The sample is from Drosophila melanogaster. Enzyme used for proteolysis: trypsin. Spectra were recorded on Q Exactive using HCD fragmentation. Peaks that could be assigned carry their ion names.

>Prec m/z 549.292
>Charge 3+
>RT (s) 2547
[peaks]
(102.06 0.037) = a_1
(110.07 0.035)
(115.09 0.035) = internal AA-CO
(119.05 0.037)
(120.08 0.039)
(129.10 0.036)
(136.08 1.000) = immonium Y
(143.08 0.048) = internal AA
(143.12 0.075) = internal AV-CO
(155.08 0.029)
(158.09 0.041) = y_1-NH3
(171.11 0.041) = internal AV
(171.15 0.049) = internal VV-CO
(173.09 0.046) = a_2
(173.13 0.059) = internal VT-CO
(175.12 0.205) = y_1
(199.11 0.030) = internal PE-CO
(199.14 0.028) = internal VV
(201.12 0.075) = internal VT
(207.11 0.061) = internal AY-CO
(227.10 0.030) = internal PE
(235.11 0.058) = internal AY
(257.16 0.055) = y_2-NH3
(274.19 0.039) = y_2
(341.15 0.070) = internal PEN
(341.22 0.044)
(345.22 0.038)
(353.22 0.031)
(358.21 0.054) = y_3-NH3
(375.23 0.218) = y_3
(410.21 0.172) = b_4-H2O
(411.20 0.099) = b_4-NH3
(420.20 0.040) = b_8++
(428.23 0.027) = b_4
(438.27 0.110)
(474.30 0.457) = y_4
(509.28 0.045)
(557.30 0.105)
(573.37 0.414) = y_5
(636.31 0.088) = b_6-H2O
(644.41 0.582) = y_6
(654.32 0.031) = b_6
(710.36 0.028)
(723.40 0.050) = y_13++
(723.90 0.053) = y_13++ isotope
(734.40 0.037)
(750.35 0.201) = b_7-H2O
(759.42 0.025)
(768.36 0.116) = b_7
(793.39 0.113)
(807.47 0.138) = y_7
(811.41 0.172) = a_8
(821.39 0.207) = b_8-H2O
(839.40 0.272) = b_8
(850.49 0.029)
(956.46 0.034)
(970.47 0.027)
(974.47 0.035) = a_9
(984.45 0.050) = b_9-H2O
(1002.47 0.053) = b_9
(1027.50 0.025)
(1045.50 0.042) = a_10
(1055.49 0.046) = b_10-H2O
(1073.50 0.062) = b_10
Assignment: EAARPENAYAVVTVR
How sure: 99%
Calculated monoisotopic mass: 1644.8584 Da; Intensity explained: 87%; Species: Drosophila melanogaster; Neutral mass: 1644.854 Da; Order not fixed by the main ion series: E1-A2, A3-R4, P5-E6